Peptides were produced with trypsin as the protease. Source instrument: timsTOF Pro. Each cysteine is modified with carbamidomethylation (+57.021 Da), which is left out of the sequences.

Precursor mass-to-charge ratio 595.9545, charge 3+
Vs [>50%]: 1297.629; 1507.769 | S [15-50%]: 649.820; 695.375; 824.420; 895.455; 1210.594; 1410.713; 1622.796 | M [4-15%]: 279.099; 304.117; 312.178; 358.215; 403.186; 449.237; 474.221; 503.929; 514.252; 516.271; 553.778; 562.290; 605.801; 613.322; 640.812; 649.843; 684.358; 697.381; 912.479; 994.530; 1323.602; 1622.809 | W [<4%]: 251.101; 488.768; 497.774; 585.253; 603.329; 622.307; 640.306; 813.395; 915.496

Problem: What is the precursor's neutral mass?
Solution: 1784.842 Da = 3 × (m/z − 1.00728).

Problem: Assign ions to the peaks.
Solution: {"y2+ +HR": 312.178, "y3+ +H": 449.237, "y5+ +VF": 695.375, "y6+ +E": 824.420, "y7+ +A": 895.455, "y8+ +V": 994.530, "y9++ +E": 562.290, "y10+ +S": 1210.594, "y10++": 605.801, "y11+ +S": 1297.629, "y12+ +L": 1410.713, "y13+ +P": 1507.769, "y14+ +D": 1622.796, "b2+ +YD": 279.099, "y9-NH3++": 553.778, "y11-H2O++": 640.306, "y11-NH3++": 640.812, "a2+": 251.101, "internal SSE": 304.117, "internal SSEV": 403.186, "internal PLSSE": 514.252, "internal PLSSEV": 613.322}

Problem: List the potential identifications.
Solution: YDPLSSEVAEVFHHR 99%

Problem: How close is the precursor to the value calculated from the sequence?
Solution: The calculated value is m/z 595.9567, and the resulting error is -3.7 ppm.

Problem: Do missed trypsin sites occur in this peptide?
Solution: None.